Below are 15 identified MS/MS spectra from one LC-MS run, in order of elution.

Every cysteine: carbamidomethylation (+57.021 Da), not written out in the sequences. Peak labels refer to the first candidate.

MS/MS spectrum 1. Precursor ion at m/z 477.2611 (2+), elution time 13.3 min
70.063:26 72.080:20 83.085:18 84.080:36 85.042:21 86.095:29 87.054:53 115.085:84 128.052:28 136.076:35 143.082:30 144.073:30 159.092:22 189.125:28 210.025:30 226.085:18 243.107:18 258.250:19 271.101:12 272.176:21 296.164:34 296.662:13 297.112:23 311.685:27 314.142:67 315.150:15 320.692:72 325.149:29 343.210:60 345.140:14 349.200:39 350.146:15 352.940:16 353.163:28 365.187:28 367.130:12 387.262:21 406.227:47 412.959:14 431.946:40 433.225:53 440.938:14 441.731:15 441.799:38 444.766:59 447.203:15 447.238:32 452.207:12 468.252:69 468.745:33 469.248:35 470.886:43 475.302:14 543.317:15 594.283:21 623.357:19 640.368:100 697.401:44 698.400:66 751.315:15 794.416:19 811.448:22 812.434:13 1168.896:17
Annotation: y_2+ +PR (272.176), y_3+ +A (343.210), y_5+ +TV (543.317), y_6+ +P (640.368), y_6++ (320.692), y_7+ +G (697.401), y_7++ (349.200), y_8+ +N (811.448), y_8++ (406.227), b_2+ +AA (143.082), b_4+ +NG (314.142), y_6-NH3+ (623.357), y_6-H2O++ (311.685), y_8-NH3+ (794.416), y_9-NH3++ (433.225), b_7-NH3+ (594.283), a_2+ (115.085), p-H2O++ (468.252), p-NH3++ (468.745), internal ANG (243.107), imm. P (70.063), imm. V (72.080), imm. N (87.054), p-NH3++ isotope (469.248)
Possible peptides:
  AANGPTVAPR [99%]
Chemical formula: C40H68N14O13
Intensity explained: 50%
Residues the ladder does not order: T6-V7, P9-R10

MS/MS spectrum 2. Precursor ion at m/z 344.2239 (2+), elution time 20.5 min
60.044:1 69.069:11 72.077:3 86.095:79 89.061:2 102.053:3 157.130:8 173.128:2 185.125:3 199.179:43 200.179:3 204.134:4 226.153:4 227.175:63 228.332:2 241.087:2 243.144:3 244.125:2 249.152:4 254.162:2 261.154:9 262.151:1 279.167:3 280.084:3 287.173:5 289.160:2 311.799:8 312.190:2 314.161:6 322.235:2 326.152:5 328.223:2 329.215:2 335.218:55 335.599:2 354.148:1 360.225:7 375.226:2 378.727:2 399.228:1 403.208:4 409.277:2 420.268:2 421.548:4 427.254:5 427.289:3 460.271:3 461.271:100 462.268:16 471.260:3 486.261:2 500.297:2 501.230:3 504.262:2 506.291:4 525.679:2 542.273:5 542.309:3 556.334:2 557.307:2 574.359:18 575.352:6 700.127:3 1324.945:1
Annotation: y_2+ +GK (204.134), y_3+ +G (261.154), y_4+ +V (360.225), y_5+ +T (461.271), y_6+ +L (574.359), b_2+ +LL (227.175), b_3+ +T (328.223), b_4+ +V (427.289), y_3-H2O+ (243.144), y_3-NH3+ (244.125), y_6-NH3++ (279.167), b_4-H2O+ (409.277), a_2+ (199.179), p-H2O++ (335.218), imm. L/I (86.095)
Possible peptides:
  LLTVGGK [95%]
Chemical formula: C31H58N8O9
Intensity explained: 70%
Residues the ladder does not order: G6-K7

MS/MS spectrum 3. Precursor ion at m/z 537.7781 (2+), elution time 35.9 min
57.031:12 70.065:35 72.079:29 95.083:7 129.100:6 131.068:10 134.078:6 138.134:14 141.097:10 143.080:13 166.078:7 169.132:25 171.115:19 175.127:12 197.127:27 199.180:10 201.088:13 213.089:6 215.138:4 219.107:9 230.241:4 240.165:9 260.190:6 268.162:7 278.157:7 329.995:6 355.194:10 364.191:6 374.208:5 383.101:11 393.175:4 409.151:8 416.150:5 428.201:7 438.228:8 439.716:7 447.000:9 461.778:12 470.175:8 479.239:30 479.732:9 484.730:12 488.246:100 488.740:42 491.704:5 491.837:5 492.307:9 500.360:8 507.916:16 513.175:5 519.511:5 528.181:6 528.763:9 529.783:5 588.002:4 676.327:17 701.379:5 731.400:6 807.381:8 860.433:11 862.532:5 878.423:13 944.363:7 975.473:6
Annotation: y_7+ (807.381), y_8+ +A (878.423), y_8++ (439.716), y_9+ +P (975.473), y_9++ (488.246), b_2+ +VP (197.127), b_3+ +A (268.162), y_1-H2O+ (129.100), y_9-H2O++ (479.239), y_9-NH3++ (479.732), a_2+ (169.132), a_3+ (240.165), p-H2O++ (528.763), internal EA (201.088), imm. P (70.065), imm. V (72.079)
Possible peptides:
  VPATDMEALK [90%]
Chemical formula: C46H79N11O16S
Intensity explained: 44%
Residues the ladder does not order: T4-K10

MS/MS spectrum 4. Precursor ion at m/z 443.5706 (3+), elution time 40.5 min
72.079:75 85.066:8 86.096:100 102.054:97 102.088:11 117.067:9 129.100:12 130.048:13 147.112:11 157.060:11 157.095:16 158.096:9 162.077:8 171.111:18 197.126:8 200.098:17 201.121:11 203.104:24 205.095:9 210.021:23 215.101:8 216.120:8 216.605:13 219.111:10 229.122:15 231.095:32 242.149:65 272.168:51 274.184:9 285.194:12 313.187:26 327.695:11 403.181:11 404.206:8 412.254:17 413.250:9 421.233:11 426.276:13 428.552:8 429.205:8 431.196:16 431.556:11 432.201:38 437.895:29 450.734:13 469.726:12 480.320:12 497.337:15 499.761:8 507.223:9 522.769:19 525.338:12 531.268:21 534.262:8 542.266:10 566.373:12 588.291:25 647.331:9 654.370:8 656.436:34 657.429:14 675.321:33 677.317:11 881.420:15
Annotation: y_2+ +PR (272.168), y_3+ +C (432.201), y_3++ (216.605), y_4+ +V (531.268), y_5+ +G (588.291), y_6+ +S (675.321), b_2+ +IQ (242.149), b_3+ +A (313.187), b_4+ +V (412.254), b_5+ +I (525.338), y_9-H2O++ (499.761), a_3+ (285.194), p-NH3+++ (437.895), internal GV-CO (129.100), internal GV (157.095), internal AV (171.111), imm. V (72.079), imm. L/I (86.096), imm. E (102.054)
Possible peptides:
  IQAVIESGVCPR [99%]
Chemical formula: C56H97N17O18S
Intensity explained: 54%
Residues the ladder does not order: I1-Q2, P11-R12

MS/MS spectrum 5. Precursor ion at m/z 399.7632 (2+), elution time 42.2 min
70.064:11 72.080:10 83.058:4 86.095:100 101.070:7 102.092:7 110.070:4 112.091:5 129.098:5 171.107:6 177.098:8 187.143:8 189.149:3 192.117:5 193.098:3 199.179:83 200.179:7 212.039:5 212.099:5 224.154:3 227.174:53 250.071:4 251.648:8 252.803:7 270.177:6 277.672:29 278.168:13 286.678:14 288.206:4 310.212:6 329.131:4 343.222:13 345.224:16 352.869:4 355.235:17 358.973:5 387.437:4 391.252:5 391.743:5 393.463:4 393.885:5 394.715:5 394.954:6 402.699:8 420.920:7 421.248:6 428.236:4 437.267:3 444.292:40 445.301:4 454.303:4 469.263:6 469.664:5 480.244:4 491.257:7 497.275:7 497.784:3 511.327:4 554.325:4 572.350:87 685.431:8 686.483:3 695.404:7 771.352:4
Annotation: y_2+ +IR (288.206), y_3+ +G (345.224), y_4+ +V (444.292), y_5+ +Q (572.350), y_5++ (286.678), y_6+ +L (685.431), y_6++ (343.222), b_2+ +LL (227.174), b_3+ +Q (355.235), b_4+ +V (454.303), b_5+ +G (511.327), y_5-NH3++ (278.168), b_4-NH3+ (437.267), a_2+ (199.179), p-NH3++ (391.252), imm. V (72.080), imm. L/I (86.095), imm. Q (101.070)
Possible peptides:
  LLQVGIR [95%]
Chemical formula: C36H67N11O9
Intensity explained: 64%
Residues the ladder does not order: I6-R7

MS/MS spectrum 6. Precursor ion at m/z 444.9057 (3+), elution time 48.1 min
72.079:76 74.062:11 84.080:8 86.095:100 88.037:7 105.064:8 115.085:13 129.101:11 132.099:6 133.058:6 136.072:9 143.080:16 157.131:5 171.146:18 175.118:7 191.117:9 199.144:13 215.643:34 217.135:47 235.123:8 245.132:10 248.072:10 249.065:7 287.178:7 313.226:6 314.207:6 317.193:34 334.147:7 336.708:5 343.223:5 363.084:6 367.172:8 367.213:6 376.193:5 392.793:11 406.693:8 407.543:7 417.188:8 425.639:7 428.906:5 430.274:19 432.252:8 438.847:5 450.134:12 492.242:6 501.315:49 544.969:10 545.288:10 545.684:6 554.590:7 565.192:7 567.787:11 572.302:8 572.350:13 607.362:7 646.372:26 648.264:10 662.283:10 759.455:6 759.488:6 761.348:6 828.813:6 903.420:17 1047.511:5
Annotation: y_1+ +R (175.118), y_3+ +AA (317.193), y_4+ +I (430.274), y_4++ (215.643), y_5+ +A (501.315), y_6+ +A (572.350), y_7++ +I (343.223), y_10+ +CSD (1047.511), y_11++ +S (567.787), b_2+ +VV (199.144), b_6+ (648.264), b_7+ +I (761.348), b_9+ +AA (903.420), a_2+ (171.146), internal AA-CO (115.085), internal AA (143.080), imm. V (72.079), imm. L/I (86.095)
Possible peptides:
  VVSCSDIAAIAAR [99%]
Chemical formula: C55H97N17O19S
Intensity explained: 53%
Residues the ladder does not order: C4-D6

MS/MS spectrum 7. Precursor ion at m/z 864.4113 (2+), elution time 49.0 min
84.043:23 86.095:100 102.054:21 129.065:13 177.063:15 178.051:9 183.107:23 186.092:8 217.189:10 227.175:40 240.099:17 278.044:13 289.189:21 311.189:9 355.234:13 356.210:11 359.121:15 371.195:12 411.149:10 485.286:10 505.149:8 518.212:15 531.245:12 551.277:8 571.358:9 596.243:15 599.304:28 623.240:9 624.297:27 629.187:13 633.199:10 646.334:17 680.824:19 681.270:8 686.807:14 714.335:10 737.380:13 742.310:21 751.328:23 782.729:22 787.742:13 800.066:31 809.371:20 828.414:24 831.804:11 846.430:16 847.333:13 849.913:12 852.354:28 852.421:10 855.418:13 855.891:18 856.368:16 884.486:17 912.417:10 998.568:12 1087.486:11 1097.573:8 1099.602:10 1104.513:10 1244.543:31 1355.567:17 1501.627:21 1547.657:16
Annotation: y_3+ +AAK (289.189), y_6+ +GYD (624.297), y_7+ +L (737.380), y_11+ (1244.543), y_12++ +Q (686.807), y_13+ +E (1501.627), y_13++ (751.328), b_2+ +LL (227.175), b_5+ +EQD (599.304), b_6+ +D (714.335), b_9+ +YNL (1104.513), y_12-NH3+ (1355.567), y_13-H2O++ (742.310), b_9-NH3+ (1087.486), p-H2O++ (855.418), p-NH3++ (855.891), internal QDD (359.121), internal LEQ (371.195), imm. E-H2O (84.043), imm. L/I (86.095), imm. E (102.054)
Possible peptides:
  LLEQDDYNLGYDAAK [99%]
Chemical formula: C76H114N18O28
Intensity explained: 45%
Residues the ladder does not order: Y7-N8, G10-D12, A13-K15

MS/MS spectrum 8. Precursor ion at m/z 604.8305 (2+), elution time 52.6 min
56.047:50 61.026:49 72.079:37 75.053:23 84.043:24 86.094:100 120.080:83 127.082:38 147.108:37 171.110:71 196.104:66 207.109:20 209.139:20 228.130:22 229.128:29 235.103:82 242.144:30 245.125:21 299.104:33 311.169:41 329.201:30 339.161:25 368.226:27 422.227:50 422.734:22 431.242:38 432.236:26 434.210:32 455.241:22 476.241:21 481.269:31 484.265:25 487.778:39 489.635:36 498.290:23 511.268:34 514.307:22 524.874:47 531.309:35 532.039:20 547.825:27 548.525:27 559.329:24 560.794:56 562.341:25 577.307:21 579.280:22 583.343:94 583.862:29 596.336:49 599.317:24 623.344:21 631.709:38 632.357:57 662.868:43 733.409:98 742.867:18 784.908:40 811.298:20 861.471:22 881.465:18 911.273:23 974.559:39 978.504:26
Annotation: y_5+ (531.309), y_6+ +T (632.357), y_7+ +T (733.409), y_8+ +Q (861.471), y_8++ (431.242), y_9+ +L (974.559), y_9++ (487.778), b_4+ (476.241), b_5+ +T (577.307), y_8-H2O++ (422.227), a_2+ (207.109), imm. V (72.079), imm. E-H2O (84.043), imm. L/I (86.094), imm. F (120.080)
Possible peptides:
  FSLQTTVEGVK [98%]
Chemical formula: C54H89N13O18
Intensity explained: 29%
Residues the ladder does not order: F1-S2, V7-K11

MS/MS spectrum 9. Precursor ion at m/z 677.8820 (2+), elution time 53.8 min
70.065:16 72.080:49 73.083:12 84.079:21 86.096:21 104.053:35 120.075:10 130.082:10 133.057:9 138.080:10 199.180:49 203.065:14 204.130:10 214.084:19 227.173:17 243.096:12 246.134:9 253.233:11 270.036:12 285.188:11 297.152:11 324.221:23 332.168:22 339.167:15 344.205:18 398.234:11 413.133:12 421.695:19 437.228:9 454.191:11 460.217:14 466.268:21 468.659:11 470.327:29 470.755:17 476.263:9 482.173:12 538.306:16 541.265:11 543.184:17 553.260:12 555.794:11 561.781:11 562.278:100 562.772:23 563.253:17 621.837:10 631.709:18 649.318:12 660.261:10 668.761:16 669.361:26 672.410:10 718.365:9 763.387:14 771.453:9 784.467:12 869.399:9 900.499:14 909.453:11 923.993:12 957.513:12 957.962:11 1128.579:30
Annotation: y_4+ (470.327), y_7+ +VSD (771.453), y_8+ +E (900.499), y_9+ +G (957.513), y_11+ +GN (1128.579), b_2+ +LL (227.173), b_4+ +GN (398.234), a_2+ (199.180), p-NH3++ (669.361), imm. P (70.065), imm. V (72.080), imm. K-NH3 (84.079), imm. L/I (86.096)
Possible peptides:
  LLGNGEVSDPIIK [90%]
Chemical formula: C60H103N15O20
Intensity explained: 28%
Residues the ladder does not order: G3-N4, V7-D9, P10-K13

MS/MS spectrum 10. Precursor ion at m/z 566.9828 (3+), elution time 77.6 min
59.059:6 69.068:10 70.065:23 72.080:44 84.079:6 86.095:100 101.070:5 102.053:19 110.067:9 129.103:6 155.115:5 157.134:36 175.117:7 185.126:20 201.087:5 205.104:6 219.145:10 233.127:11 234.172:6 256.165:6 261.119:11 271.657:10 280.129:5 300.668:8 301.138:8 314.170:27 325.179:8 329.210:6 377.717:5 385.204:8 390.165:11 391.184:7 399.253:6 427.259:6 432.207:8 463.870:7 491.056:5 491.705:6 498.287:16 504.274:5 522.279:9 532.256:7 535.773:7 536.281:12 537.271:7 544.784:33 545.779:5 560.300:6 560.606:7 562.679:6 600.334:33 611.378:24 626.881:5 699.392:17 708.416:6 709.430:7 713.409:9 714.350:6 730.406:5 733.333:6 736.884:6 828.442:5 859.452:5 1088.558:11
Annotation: y_5+ (600.334), y_5++ (300.668), y_6+ +V (699.392), y_7+ +E (828.442), y_9+ +PY (1088.558), y_9++ (544.784), b_2+ +AI (185.126), b_3+ +A (256.165), b_4+ +E (385.204), b_5+ +L (498.287), b_6+ +I (611.378), b_7+ +P (708.416), y_9-H2O++ (535.773), y_9-NH3++ (536.281), a_2+ (157.134), internal AE (201.087), internal PY-CO (233.127), internal PY (261.119), internal IAE (314.170), internal PYE (390.165), imm. P (70.065), imm. V (72.080), imm. K-NH3 (84.079), imm. L/I (86.095), imm. E (102.053)
Possible peptides:
  AIAELIPYEVPNIEK [99%]
Chemical formula: C79H127N17O24
Intensity explained: 66%
Residues the ladder does not order: A1-I2, P11-K15

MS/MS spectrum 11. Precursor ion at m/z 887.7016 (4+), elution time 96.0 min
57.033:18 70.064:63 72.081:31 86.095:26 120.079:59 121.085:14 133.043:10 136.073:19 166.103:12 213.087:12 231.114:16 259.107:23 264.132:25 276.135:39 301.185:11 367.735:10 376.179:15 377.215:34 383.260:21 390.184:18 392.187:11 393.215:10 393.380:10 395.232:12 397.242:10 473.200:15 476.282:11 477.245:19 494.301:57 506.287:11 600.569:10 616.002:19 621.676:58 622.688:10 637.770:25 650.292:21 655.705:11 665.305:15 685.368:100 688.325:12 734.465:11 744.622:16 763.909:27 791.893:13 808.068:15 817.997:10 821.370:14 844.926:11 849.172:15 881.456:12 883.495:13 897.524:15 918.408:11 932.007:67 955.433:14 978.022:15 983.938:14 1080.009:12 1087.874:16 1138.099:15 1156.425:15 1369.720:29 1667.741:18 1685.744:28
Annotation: y_6+ (734.465), y_6++ (367.735), y_7+ +Y (897.524), y_11+ (1369.720), y_11++ (685.368), y_15++ (883.495), y_16++ +P (932.007), y_16+++ (621.676), y_20++ (1138.099), b_2+ +FQ (276.135), b_3+ +N (390.184), b_14+ (1685.744), b_17++ +PPS (983.938), b_2-NH3+ (259.107), b_14-H2O+ (1667.741), internal PD (213.087), internal PSLV (397.242), internal PPYD (473.200), imm. P (70.064), imm. V (72.081), imm. L/I (86.095), imm. F (120.079), imm. Y (136.073)
Possible peptides:
  FQNPEEHPFFPDVTPPSLVPPYDYPLVLHR [90%]
Chemical formula: C170H239N39O45
Intensity explained: 51%
Residues the ladder does not order: F1-Q2, P4-F10, P11-T14, P16-S17, L18-V19, P20-D23, P25-R30

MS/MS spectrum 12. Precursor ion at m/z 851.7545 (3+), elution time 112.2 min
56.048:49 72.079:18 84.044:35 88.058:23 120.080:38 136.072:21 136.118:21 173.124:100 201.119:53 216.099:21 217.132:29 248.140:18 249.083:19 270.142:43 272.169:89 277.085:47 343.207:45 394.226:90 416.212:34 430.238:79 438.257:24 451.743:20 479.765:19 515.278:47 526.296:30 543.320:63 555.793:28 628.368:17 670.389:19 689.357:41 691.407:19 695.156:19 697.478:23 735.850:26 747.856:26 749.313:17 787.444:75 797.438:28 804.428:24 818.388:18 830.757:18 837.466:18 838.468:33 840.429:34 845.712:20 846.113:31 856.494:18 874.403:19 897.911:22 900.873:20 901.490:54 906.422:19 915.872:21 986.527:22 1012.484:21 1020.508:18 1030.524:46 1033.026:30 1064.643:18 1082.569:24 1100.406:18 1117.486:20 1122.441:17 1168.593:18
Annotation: y_2+ +PR (272.169), y_3+ +A (343.207), y_4+ +S (430.238), y_5+ +L (543.320), y_7+ +PF (787.444), y_7++ (394.226), y_8+ +N (901.490), y_9+ +E (1030.524), y_15++ (906.422), b_2+ +SL (201.119), b_4+ +SQ (416.212), b_5+ +V (515.278), b_6+ +L (628.368), b_9+ +NLM (986.527), y_5-NH3+ (526.296), y_15-NH3++ (897.911), b_3-H2O+ (270.142), b_8-H2O+ (837.466), b_8-NH3+ (838.468), a_2+ (173.124), internal SQ (216.099), internal M[+15.9949]E (277.085), imm. V (72.079), imm. E-H2O (84.044), imm. F (120.080)
Possible peptides:
  SLSQVLNLMDQFM[+15.9949]ENPFLSAPR [85%]
  SLSQVLNLM[+15.9949]DQFMENPFLSAPR [15%]
Same sequence; the site is what is uncertain.
Chemical formula: C112H177N29O35S2
Intensity explained: 56%
Residues the ladder does not order: S1-L2, S3-Q4, L8-M9, D10-M13, P16-F17, P21-R22

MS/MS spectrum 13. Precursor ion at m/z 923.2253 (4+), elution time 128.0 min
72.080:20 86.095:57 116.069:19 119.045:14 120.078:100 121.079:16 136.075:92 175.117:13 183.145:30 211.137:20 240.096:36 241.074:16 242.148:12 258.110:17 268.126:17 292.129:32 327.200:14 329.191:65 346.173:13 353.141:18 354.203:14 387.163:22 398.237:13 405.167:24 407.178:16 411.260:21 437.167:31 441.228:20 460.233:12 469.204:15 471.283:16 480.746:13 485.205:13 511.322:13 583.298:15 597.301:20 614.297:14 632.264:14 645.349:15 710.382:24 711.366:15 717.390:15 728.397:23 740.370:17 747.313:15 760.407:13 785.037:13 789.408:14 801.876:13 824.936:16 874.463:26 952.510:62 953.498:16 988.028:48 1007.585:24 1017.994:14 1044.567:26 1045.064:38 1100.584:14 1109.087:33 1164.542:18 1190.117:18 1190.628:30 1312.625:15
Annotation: y_1+ +R (175.117), y_3+ +PG (329.191), y_6+ +PFH (710.382), y_15++ (789.408), y_16++ +A (824.936), y_17++ +V (874.463), y_17+++ (583.298), y_19++ +GV (952.510), y_20++ +A (988.028), y_21++ +L (1044.567), y_23++ +YQ (1190.117), b_2+ +EQ (258.110), b_6+ (728.397), b_10+ (1164.542), b_2-H2O+ (240.096), b_3-H2O+ (387.163), b_4-NH3+ (485.205), b_5-H2O+ (597.301), b_6-NH3+ (711.366), internal QL (242.148), internal YQ (292.129), internal PIIS (411.260), internal SYAD (437.167), imm. V (72.080), imm. L/I (86.095), imm. F (120.078), imm. Y (136.075), y_21++ isotope (1045.064), y_23++ isotope (1190.628)
Possible peptides:
  EQFPIISYADFYQLAGVVAVEVTGGPEVPFHPGR [90%]
Chemical formula: C173H253N41O49
Intensity explained: 61%
Residues the ladder does not order: E1-Q2, F3-I6, S7-D10, Y12-Q13, G16-V17, V20-V28, P29-H31, P32-G33

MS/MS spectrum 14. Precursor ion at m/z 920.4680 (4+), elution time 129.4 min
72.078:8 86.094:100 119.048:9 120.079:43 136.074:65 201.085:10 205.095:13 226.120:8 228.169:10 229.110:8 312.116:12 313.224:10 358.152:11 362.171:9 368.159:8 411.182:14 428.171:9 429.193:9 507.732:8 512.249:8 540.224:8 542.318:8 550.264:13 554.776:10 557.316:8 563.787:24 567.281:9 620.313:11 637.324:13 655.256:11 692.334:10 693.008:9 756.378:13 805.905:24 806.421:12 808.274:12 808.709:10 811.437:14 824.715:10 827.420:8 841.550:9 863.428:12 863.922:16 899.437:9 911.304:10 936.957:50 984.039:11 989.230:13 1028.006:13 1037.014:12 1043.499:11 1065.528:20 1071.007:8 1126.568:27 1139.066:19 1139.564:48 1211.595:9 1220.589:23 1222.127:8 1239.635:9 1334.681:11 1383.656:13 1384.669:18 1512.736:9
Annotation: y_12+ (1383.656), y_12++ (692.334), y_13++ +K (756.378), y_14++ +V (805.905), y_15++ +D (863.428), y_16++ +F (936.957), y_18++ +SL (1037.014), y_19++ +G (1065.528), y_20++ +F (1139.066), y_21++ +Y (1220.589), b_2+ +EA (201.085), b_4+ +EV (429.193), b_8+ (899.437), b_10+ +NL (1126.568), b_11+ +L (1239.635), y_18-H2O++ (1028.006), y_21-H2O++ (1211.595), b_3-H2O+ (312.116), b_4-H2O+ (411.182), b_5-H2O+ (540.224), b_6-H2O+ (655.256), b_20-H2O++ (1139.564), internal FG (205.095), internal PQ (226.120), internal VK (228.169), internal FDV (362.171), internal YFG (368.159), imm. V (72.078), imm. L/I (86.094), imm. F (120.079), imm. Y (136.074), y_15++ isotope (863.922), y_12+ isotope (1384.669)
Possible peptides:
  EAEVEDLLNLLYFGSLFDVKPQSDFTSTMLTR [90%]
Chemical formula: C166H256N38O54S
Intensity explained: 68%
Residues the ladder does not order: E1-A2, E3-V4, E5-L8, N9-L10, S15-L16, P21-R32

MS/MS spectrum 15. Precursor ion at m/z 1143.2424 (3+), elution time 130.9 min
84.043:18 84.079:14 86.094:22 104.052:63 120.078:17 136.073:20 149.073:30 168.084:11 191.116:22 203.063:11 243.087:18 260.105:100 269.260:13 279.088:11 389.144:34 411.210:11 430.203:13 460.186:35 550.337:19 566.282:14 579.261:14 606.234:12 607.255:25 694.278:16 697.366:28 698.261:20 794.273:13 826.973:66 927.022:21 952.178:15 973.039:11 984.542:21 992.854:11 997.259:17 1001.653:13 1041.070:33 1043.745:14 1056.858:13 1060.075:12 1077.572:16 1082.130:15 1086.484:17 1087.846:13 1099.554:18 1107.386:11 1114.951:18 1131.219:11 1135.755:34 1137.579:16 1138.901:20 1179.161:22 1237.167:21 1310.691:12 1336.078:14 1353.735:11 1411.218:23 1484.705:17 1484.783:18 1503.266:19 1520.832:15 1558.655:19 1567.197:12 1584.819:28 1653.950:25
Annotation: y_14++ (826.973), y_16++ +TV (927.022), y_17++ +D (984.542), y_18++ +I (1041.070), y_20++ +YI (1179.161), y_23++ +SFD (1353.735), y_24++ +D (1411.218), y_25++ +F (1484.783), y_27++ +EA (1584.819), y_28+++ +Q (1099.554), b_2+ +MQ (260.105), b_3+ +E (389.144), b_4+ +A (460.186), b_5+ +F (607.255), b_25++ (1484.705), b_13-NH3+ (1558.655), a_5+ (579.261), p-NH3+++ (1137.579), imm. E-H2O (84.043), imm. K-NH3 (84.079), imm. L/I (86.094), imm. M (104.052), imm. F (120.078), imm. Y (136.073)
Possible peptides:
  MQEAFDSFDYIIDTVPVFHPLEPYLSLLK [90%]
Chemical formula: C163H239N33O46S
Intensity explained: 51%
Residues the ladder does not order: S7-D9, Y10-I11, T14-V15, P16-L25, S26-K29

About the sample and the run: The sample analysed here came from Morus alba. The sample: material: suspension culture cells; extract: total protein, phenol extraction, tryptic digest. Digestion was done with trypsin. Spectra were acquired by CID fragmentation; the instrument was 6550 iFunnel Q-TOF LC/MS.